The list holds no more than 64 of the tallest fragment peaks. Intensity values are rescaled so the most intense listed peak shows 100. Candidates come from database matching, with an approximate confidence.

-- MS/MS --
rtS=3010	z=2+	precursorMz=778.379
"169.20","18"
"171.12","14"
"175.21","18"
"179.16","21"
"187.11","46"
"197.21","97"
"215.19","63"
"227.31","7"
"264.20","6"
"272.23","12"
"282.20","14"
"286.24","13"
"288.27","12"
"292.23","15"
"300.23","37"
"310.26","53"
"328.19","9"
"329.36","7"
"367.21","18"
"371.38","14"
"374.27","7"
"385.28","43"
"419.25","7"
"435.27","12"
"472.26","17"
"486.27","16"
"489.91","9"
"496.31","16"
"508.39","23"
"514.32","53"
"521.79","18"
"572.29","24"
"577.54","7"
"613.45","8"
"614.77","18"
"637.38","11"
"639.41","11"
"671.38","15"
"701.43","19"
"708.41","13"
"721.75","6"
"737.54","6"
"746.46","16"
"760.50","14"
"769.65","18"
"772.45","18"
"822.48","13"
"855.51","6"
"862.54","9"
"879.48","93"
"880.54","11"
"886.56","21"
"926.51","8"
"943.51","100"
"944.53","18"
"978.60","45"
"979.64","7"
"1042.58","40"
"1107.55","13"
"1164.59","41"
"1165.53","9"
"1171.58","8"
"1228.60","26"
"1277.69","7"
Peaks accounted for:
ion	m/z
y1	175.21
a2	187.11
b2-H2O	197.21
b2	215.19
y2	288.27
a3	300.23
b3-H2O	310.26
b3	328.19
b4-H2O	367.21
b4	385.28
y3	435.27
y8 2+	472.26
a5	486.27
b5-H2O	496.31
b5	514.32
y9 2+	521.79
y4	572.29
y10-H2O 2+	577.54
b6	613.45
y11 2+	614.77
y12 2+	671.38
y5	701.43
y13 2+	721.75
precursor-H2O 2+	769.65
y6	772.45
b9	855.51
y7	886.56
y8-NH3	926.51
y8	943.51
y8 13C	944.53
y9	1042.58
y10	1171.58
y11	1228.60
Potential peptides:
1. (ac)-ATLGEVGNAEHM(ox)LR	fairly confident
Modifications: acetylation on the N-terminus and oxidation on M12
Elemental formula: C64H106N20O23S
Cleavages seen: 13 of 13
Measured neutral mass: 1554.743 Da
Residues the ladder does not order: none

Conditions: Sample details: organism: Salmonella enterica serovar Typhimurium; material: cells; medium: M9CA medium with glucose. For digestion, trypsin was used. Measurements were performed with Orbitrap Fusion Lumos as the instrument. Low-resolution MS/MS; allow 0.5 m/z on fragment masses.